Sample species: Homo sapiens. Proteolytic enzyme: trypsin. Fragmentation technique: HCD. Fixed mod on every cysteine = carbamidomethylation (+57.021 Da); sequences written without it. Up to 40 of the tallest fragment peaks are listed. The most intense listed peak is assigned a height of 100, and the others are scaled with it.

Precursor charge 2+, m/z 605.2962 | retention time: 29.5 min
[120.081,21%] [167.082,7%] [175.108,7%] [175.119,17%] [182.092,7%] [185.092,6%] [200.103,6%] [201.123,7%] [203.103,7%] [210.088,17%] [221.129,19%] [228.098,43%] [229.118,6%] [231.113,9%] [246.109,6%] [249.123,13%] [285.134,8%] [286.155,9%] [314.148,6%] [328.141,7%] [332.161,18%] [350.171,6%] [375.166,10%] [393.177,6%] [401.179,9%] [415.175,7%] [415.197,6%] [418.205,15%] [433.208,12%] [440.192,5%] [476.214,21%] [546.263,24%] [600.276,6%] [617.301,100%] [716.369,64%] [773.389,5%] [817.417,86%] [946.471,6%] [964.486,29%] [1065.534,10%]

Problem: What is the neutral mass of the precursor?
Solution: 1208.578 Da, from (m/z − 1.00728) × 2.

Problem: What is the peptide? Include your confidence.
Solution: [+43.0058]-TTFTVAQNER [near certain]

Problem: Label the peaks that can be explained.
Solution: 617.301: y5+; 817.417: y7+; 716.369: y6+; 228.098: b2-H2O+; 964.486: y8+; 546.263: y4+; 476.214: b4-H2O+; 120.081: imm. F; 221.129: int. TF-CO; 175.119: y1+; 418.205: y3+; 249.123: int. TF; 1065.534: y9+; 375.166: b3-H2O+; 286.155: y2-H2O+; 231.113: int. TF-H2O; 401.179: y3-NH3+; 201.123: int. TV; 350.171: y6-NH3++; 393.177: b3+; 246.109: b2+; 200.103: int. AQ; 600.276: y5-NH3+; 946.471: y8-H2O+; 314.148: int. AQN

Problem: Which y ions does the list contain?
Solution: y1, y3, y4, y5, y6, y7, y8 and y9.

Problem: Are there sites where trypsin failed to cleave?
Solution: Missed sites: 0.